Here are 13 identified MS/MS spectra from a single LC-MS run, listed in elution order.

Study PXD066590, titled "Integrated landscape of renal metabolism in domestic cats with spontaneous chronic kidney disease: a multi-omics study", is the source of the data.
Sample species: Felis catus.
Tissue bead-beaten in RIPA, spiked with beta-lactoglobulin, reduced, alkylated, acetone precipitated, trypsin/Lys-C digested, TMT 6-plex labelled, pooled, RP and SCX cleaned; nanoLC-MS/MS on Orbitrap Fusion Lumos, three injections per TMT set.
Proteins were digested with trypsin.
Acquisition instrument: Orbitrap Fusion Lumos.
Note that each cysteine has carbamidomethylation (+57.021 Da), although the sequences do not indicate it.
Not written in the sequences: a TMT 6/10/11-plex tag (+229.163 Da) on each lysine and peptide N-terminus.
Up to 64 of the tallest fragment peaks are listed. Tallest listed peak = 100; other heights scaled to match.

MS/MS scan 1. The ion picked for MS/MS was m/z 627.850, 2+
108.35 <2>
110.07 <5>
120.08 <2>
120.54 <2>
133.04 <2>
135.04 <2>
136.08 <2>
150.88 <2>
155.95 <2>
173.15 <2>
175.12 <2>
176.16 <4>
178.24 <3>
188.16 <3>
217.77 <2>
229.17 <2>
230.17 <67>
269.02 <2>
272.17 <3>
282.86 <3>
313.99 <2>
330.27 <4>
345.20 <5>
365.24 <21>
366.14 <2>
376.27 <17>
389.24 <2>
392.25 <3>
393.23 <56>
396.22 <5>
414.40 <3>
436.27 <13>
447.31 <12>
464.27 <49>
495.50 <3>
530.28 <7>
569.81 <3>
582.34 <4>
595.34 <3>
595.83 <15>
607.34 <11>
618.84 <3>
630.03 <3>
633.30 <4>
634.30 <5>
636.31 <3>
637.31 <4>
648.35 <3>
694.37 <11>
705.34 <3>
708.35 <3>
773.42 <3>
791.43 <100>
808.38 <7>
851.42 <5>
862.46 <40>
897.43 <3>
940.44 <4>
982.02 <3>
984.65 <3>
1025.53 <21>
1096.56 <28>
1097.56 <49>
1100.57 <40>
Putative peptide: YAPSCAK 99%
Assigned peaks: [(133.04, "Imm-C(cam)"), (136.08, "Imm-Y"), (230.17, "cleaved tag"), (365.24, "a1"), (376.27, "y1"), (393.23, "b1"), (396.22, "y5^2"), (436.27, "a2"), (447.31, "y2"), (464.27, "b2"), (607.34, "y3"), (618.84, "p-H2O^2"), (648.35, "b4"), (694.37, "y4"), (773.42, "y5-H2O"), (791.43, "y5"), (808.38, "b5"), (862.46, "y6")]

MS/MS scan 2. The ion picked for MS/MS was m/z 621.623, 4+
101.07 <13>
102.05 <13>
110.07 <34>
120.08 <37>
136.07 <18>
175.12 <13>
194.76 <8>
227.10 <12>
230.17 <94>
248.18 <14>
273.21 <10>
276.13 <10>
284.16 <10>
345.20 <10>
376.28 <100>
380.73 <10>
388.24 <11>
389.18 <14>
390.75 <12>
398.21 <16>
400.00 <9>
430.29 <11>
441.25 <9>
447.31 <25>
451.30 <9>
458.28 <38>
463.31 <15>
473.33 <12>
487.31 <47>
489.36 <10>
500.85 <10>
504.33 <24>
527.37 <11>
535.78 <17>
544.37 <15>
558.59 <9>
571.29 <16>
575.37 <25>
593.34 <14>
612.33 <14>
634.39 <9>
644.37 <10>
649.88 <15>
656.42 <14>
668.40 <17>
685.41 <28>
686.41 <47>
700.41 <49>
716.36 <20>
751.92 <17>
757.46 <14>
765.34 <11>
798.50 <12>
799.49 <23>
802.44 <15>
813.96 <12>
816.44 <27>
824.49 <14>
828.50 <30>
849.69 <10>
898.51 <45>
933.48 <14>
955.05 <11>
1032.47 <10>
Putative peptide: LALEEEQKPELGLAQK 90%
Assigned peaks: [(101.07, "Imm-Q"), (102.05, "Imm-E"), (230.17, "cleaved tag"), (376.28, "y1"), (487.31, "y2-NH3"), (504.33, "y2"), (527.37, "b3"), (575.37, "y3"), (656.42, "b4"), (700.41, "b8^2"), (828.50, "p^3"), (898.51, "b12^2"), (955.05, "b13^2")]

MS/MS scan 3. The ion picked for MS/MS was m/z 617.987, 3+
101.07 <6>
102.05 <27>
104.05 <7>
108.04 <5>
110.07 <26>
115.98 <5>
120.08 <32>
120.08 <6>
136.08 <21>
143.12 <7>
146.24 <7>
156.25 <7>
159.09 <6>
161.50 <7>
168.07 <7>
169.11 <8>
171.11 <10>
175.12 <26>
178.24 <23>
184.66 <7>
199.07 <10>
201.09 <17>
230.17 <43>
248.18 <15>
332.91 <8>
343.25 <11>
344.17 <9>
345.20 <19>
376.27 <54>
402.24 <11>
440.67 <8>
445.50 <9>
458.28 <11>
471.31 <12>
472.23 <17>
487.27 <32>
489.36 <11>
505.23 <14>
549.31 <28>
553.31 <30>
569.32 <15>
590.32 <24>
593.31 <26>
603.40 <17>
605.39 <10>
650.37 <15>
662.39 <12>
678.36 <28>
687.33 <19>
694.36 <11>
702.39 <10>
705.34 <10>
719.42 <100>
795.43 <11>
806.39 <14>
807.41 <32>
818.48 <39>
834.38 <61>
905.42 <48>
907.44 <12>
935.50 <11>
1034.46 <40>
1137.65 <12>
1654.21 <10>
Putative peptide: EQMSEAEVGIFVQR 99%
Assigned peaks: [(101.07, "Imm-Q"), (102.05, "Imm-E"), (104.05, "Imm-M"), (120.08, "Imm-F"), (143.12, "int GI-CO"), (171.11, "int GI"), (175.12, "y1"), (201.09, "int EA"), (230.17, "cleaved tag"), (402.24, "y3"), (487.27, "b2"), (549.31, "y4"), (590.32, "a3"), (662.39, "y5"), (687.33, "b4-H2O"), (702.39, "y6-NH3"), (705.34, "b4"), (719.42, "y6"), (806.39, "a5"), (818.48, "y7"), (834.38, "b5"), (905.42, "b6"), (1034.46, "b7")]

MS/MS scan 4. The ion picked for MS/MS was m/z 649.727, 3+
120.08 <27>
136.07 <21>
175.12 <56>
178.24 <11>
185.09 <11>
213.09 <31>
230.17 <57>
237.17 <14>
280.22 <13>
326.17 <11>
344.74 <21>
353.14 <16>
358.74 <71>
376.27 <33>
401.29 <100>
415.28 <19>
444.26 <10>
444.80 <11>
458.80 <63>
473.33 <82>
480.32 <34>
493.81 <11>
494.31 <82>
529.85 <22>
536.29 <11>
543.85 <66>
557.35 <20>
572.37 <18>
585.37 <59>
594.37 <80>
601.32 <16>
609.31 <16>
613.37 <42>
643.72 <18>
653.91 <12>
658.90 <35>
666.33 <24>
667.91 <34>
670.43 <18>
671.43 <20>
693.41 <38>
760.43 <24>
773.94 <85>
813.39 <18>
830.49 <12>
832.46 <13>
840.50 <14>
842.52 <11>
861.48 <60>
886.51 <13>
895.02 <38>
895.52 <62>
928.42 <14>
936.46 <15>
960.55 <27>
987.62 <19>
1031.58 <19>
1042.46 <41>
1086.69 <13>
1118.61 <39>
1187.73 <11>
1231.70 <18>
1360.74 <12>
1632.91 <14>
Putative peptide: KELSAVTFPDIIR 99%
Assigned peaks: [(120.08, "Imm-F"), (175.12, "y1"), (185.09, "int PD-CO"), (213.09, "int PD"), (230.17, "cleaved tag"), (326.17, "int PDI"), (358.74, "b2^2"), (401.29, "y3"), (415.28, "b3^2"), (458.80, "b4^2"), (494.31, "b5^2"), (543.85, "b6^2"), (585.37, "b7-H2O^2"), (594.37, "b7^2"), (613.37, "y5"), (643.72, "p-H2O^3"), (658.90, "b8-H2O^2"), (667.91, "b8^2"), (760.43, "y6"), (773.94, "b10^2"), (830.49, "b11^2"), (861.48, "y7"), (960.55, "y8"), (987.62, "b5"), (1031.58, "y9"), (1086.69, "b6"), (1118.61, "y10"), (1187.73, "b7"), (1231.70, "y11"), (1360.74, "y12")]

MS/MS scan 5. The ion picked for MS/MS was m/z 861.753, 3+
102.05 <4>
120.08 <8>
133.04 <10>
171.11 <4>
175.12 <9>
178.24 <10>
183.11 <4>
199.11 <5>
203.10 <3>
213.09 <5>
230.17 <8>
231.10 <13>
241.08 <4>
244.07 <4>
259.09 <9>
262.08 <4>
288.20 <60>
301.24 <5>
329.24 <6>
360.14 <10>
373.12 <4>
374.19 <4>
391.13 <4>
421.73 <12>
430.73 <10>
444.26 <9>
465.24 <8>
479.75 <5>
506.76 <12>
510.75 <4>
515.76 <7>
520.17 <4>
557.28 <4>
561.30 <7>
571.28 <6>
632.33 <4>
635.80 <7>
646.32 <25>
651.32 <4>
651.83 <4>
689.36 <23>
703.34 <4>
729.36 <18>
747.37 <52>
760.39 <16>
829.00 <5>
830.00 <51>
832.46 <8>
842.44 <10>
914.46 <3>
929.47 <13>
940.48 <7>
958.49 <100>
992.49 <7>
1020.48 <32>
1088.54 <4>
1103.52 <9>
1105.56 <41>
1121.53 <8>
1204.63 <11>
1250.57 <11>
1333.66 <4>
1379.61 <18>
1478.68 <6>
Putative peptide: VDSDTLCTEEVFPTAGAGTDLR 99%
Assigned peaks: [(102.05, "Imm-E"), (120.08, "Imm-F"), (133.04, "Imm-C(cam)"), (171.11, "int PT-CO"), (175.12, "y1"), (199.11, "int PT"), (203.10, "int TE-CO"), (213.09, "int TE-H2O"), (230.17, "cleaved tag"), (231.10, "int TE"), (241.08, "int EE-H2O"), (244.07, "int CT-H2O"), (259.09, "int EE"), (262.08, "int CT"), (288.20, "y2"), (301.24, "a1"), (329.24, "b1"), (360.14, "int TEE"), (373.12, "int CTE-H2O"), (391.13, "int CTE"), (444.26, "b2"), (479.75, "y10^2"), (520.17, "int CTEE"), (561.30, "y5"), (632.33, "y6"), (646.32, "b4"), (689.36, "y7"), (729.36, "b5-H2O"), (747.37, "b5"), (760.39, "y8"), (842.44, "b6-H2O"), (940.48, "y10-H2O"), (958.49, "y10"), (992.49, "a7"), (1020.48, "b7"), (1088.54, "y11-NH3"), (1103.52, "b8-H2O"), (1105.56, "y11"), (1121.53, "b8"), (1204.63, "y12"), (1250.57, "b9"), (1333.66, "y13"), (1379.61, "b10"), (1478.68, "b11")]

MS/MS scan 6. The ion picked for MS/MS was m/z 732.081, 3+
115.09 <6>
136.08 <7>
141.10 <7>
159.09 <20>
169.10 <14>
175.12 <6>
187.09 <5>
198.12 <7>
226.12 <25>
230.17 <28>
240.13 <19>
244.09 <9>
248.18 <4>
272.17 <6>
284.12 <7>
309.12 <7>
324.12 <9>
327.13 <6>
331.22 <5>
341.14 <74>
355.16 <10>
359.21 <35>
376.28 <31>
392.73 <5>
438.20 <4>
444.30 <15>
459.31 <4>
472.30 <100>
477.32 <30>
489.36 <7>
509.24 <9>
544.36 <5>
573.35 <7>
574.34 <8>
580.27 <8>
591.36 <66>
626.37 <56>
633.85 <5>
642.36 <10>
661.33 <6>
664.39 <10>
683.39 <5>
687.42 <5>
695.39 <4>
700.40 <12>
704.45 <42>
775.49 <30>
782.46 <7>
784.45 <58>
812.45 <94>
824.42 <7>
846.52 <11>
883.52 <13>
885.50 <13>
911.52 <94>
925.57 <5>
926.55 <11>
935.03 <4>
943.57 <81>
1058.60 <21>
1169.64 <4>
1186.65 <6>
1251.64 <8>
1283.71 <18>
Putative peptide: EIPGWVPQDPAALNTK 99%
Assigned peaks: [(141.10, "int PA-CO"), (159.09, "Imm-W"), (169.10, "int PA"), (198.12, "int PQ-CO"), (226.12, "int PQ"), (230.17, "cleaved tag"), (240.13, "int PAA"), (244.09, "int QD"), (284.12, "int DPA"), (331.22, "a1"), (341.14, "int PQD"), (355.16, "int DPAA"), (359.21, "b1"), (376.28, "y1"), (438.20, "int PQDP"), (444.30, "a2"), (459.31, "y2-H2O"), (472.30, "b2"), (477.32, "y2"), (509.24, "int PQDPA"), (573.35, "y3-H2O"), (574.34, "y3-NH3"), (580.27, "int PQDPAA"), (591.36, "y3"), (626.37, "b4"), (633.85, "y10-NH3^2"), (642.36, "y10^2"), (687.42, "y4-NH3"), (704.45, "y4"), (775.49, "y5"), (784.45, "a5"), (812.45, "b5"), (846.52, "y6"), (883.52, "a6"), (911.52, "b6"), (925.57, "y7-H2O"), (926.55, "y7-NH3"), (943.57, "y7"), (1058.60, "y8"), (1169.64, "y9-NH3"), (1186.65, "y9"), (1283.71, "y10")]

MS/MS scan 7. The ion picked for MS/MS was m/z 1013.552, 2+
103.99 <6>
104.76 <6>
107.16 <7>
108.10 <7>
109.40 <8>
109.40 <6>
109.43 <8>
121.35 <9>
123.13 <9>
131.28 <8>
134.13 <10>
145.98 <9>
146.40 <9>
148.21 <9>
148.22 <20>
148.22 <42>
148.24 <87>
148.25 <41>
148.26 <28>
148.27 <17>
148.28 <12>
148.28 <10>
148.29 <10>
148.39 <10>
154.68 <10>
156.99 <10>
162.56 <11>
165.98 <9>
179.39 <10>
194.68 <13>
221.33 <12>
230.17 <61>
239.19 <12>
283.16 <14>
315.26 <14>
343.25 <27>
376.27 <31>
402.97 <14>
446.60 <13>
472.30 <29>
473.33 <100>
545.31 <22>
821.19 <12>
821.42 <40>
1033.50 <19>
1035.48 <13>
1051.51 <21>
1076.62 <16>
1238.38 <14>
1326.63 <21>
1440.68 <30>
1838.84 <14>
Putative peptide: LEFSDETFGANIPK 99%
Assigned peaks: [(230.17, "cleaved tag"), (315.26, "a1"), (343.25, "b1"), (376.27, "y1"), (472.30, "b2"), (473.33, "y2"), (821.42, "b5"), (1033.50, "b7-H2O"), (1051.51, "b7"), (1076.62, "y8"), (1326.63, "b10"), (1440.68, "b11")]

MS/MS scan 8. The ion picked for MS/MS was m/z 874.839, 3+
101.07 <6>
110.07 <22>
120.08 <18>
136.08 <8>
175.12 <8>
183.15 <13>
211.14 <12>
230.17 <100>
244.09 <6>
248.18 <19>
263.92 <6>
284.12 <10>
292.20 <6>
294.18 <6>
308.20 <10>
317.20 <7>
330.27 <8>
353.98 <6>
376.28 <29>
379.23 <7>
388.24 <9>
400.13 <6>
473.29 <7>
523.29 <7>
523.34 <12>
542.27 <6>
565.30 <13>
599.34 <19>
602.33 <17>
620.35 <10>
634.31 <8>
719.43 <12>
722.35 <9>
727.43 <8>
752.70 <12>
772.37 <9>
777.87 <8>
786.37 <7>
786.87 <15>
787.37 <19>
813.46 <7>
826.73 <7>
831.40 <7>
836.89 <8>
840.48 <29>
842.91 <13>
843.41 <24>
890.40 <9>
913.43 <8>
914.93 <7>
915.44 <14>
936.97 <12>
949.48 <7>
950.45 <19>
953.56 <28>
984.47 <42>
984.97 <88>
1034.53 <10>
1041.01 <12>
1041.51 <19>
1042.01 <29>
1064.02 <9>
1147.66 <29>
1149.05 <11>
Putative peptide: SAPNIQLPPVAASPGQTLQFK 90%
Assigned peaks: [(101.07, "Imm-Q"), (120.08, "Imm-F"), (230.17, "cleaved tag"), (317.20, "b1"), (376.28, "y1"), (388.24, "b2"), (523.34, "y2"), (599.34, "b4"), (840.48, "b6"), (953.56, "b7"), (1147.66, "b9")]

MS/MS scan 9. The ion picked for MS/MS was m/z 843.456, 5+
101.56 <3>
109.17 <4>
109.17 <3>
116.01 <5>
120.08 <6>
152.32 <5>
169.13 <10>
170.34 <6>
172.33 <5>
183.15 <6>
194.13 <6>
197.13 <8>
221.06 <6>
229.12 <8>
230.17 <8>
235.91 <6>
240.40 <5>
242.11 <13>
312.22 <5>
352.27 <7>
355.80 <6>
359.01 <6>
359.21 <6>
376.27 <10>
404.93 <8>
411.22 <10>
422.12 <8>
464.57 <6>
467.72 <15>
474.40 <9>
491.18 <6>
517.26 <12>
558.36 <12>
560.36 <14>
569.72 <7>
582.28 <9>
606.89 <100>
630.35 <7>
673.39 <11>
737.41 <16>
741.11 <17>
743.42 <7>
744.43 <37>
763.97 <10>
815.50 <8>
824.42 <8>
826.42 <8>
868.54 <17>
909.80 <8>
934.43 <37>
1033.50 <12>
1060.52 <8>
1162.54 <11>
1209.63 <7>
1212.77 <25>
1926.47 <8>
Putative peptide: EEGPYEVEVTYDGVPVPGSPFPLEALPPTKPSK 90%
Assigned peaks: [(120.08, "Imm-F"), (169.13, "int VP-CO"), (197.13, "int VP"), (229.12, "int EV"), (230.17, "cleaved tag"), (242.11, "int PGS"), (359.21, "b1"), (376.27, "y1"), (404.93, "y7^3"), (411.22, "int PLEA"), (558.36, "y6^2"), (560.36, "y3"), (606.89, "y7^2"), (741.11, "y17^3"), (868.54, "y12^2"), (934.43, "b6"), (1033.50, "b7"), (1162.54, "b8"), (1212.77, "y7")]

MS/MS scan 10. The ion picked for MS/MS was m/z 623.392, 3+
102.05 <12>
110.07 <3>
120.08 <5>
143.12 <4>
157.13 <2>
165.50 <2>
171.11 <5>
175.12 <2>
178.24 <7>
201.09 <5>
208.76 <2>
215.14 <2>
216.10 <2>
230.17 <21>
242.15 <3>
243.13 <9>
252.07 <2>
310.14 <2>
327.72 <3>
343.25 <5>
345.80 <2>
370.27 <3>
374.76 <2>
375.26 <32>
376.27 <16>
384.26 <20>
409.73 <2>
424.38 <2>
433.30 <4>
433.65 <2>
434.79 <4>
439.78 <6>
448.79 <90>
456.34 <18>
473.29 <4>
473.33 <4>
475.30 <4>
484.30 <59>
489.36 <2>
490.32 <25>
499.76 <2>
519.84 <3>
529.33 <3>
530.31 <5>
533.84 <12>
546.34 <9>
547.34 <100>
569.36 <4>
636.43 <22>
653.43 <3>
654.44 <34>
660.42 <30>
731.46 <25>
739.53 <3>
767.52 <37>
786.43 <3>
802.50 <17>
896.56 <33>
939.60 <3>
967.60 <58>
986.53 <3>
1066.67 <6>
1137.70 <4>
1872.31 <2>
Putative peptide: ILPTLEAVAALGNK 99%
Assigned peaks: [(102.05, "Imm-E"), (143.12, "int AV-CO"), (171.11, "int AV"), (201.09, "int EA"), (215.14, "int TL"), (230.17, "cleaved tag"), (242.15, "int AVA"), (243.13, "int LE"), (343.25, "b1"), (376.27, "y1"), (456.34, "b2"), (473.29, "y2-NH3"), (490.32, "y2"), (529.33, "y3-H2O"), (530.31, "y3-NH3"), (547.34, "y3"), (636.43, "b4-H2O"), (654.44, "b4"), (660.42, "y4"), (731.46, "y5"), (739.53, "a5"), (767.52, "b5"), (802.50, "y6"), (896.56, "b6"), (939.60, "a7"), (967.60, "b7"), (1066.67, "b8"), (1137.70, "b9")]

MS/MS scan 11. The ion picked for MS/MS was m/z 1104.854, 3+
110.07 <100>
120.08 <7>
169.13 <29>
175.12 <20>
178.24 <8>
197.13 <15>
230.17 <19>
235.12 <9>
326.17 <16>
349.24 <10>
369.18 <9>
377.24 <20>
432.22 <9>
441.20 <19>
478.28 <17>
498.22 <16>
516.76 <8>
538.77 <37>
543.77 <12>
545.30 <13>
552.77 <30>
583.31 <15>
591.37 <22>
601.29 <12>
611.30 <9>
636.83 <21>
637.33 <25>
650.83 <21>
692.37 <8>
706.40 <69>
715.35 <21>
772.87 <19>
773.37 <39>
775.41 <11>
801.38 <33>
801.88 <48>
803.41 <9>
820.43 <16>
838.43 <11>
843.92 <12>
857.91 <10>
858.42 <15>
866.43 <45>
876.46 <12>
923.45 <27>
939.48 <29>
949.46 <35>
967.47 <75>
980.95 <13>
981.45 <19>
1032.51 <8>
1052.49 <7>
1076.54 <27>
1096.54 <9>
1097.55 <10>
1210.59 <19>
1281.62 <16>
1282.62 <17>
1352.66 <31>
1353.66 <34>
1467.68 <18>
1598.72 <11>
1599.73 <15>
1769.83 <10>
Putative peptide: FTLDCTHPVEDGIMDAANFEQFLQER 99%
Assigned peaks: [(110.07, "Imm-H"), (120.08, "Imm-F"), (169.13, "int PV-CO"), (175.12, "y1"), (197.13, "int PV"), (230.17, "cleaved tag"), (235.12, "int HP"), (326.17, "int PVE"), (349.24, "a1"), (377.24, "b1"), (432.22, "y3"), (441.20, "int PVED"), (478.28, "b2"), (498.22, "int PVEDG"), (543.77, "b7-H2O^2"), (545.30, "y4"), (552.77, "b7^2"), (591.37, "b3"), (601.29, "b8^2"), (611.30, "int PVEDGI"), (650.83, "b9^2"), (692.37, "y5"), (706.40, "b4"), (715.35, "b10^2"), (772.87, "b11^2"), (801.38, "b12^2"), (801.88, "b12^2 13C"), (820.43, "y6"), (838.43, "a5"), (857.91, "b13^2"), (858.42, "b13^2 13C"), (866.43, "b5"), (939.48, "a6"), (949.46, "y7"), (967.47, "b6"), (980.95, "b15^2"), (981.45, "b15^2 13C"), (1096.54, "y8"), (1097.55, "y8 13C"), (1210.59, "y9"), (1281.62, "y10"), (1282.62, "y10 13C"), (1352.66, "y11"), (1353.66, "y11 13C"), (1467.68, "y12"), (1598.72, "y13"), (1599.73, "y13 13C")]

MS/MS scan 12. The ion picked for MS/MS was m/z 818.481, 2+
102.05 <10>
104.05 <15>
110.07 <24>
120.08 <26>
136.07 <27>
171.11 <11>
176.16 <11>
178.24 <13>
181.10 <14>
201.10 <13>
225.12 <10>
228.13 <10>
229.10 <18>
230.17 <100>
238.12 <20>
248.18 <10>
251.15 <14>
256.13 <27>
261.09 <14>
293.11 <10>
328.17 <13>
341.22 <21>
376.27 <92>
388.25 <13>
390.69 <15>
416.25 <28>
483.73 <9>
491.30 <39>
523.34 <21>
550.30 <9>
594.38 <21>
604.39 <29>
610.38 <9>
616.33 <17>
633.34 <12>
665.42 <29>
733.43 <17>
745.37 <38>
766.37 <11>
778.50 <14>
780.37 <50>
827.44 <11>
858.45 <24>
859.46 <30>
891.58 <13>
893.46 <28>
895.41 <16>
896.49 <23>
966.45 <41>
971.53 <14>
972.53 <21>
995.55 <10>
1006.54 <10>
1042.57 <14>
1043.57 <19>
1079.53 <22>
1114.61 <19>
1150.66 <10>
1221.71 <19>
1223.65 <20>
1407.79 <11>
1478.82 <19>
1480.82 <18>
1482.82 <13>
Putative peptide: WAEELIAAFK 99%
Assigned peaks: [(102.05, "Imm-E"), (120.08, "Imm-F"), (230.17, "cleaved tag"), (376.27, "y1"), (388.25, "a1"), (416.25, "b1"), (523.34, "y2"), (594.38, "y3"), (616.33, "b3"), (665.42, "y4"), (745.37, "b4"), (778.50, "y5"), (858.45, "b5"), (891.58, "y6"), (971.53, "b6"), (1042.57, "b7")]

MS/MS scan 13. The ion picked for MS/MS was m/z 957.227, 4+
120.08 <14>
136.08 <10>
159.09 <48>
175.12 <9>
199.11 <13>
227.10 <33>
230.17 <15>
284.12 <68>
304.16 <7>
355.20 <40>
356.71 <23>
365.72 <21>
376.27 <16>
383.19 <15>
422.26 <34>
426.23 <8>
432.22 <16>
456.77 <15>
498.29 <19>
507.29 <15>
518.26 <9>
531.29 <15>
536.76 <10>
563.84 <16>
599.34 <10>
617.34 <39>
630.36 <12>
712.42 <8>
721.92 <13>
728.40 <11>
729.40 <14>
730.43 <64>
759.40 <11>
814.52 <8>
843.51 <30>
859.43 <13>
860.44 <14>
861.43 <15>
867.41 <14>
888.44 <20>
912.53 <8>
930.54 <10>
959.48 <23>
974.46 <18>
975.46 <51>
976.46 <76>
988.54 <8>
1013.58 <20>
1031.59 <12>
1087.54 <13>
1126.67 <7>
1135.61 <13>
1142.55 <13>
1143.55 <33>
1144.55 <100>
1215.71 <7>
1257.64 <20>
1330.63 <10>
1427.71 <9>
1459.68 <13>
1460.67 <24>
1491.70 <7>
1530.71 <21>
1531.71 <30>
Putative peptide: ASGATILSTLANLEGEETFEASM[Oxidation]LGQAEEVVQER 99%
Assigned peaks: [(120.08, "Imm-F"), (175.12, "y1"), (230.17, "cleaved tag"), (304.16, "y2"), (432.22, "y3"), (498.29, "b4-H2O"), (531.29, "y4"), (599.34, "b5-H2O"), (617.34, "b5"), (630.36, "y5"), (712.42, "b6-H2O"), (730.43, "b6"), (759.40, "y6"), (843.51, "b7"), (888.44, "y7"), (912.53, "b8-H2O"), (930.54, "b8"), (959.48, "y8"), (1013.58, "b9-H2O"), (1031.59, "b9"), (1087.54, "y9"), (1126.67, "b10-H2O"), (1144.55, "y10"), (1215.71, "b11"), (1257.64, "y11"), (1427.71, "y13-CH4SO"), (1491.70, "y13")]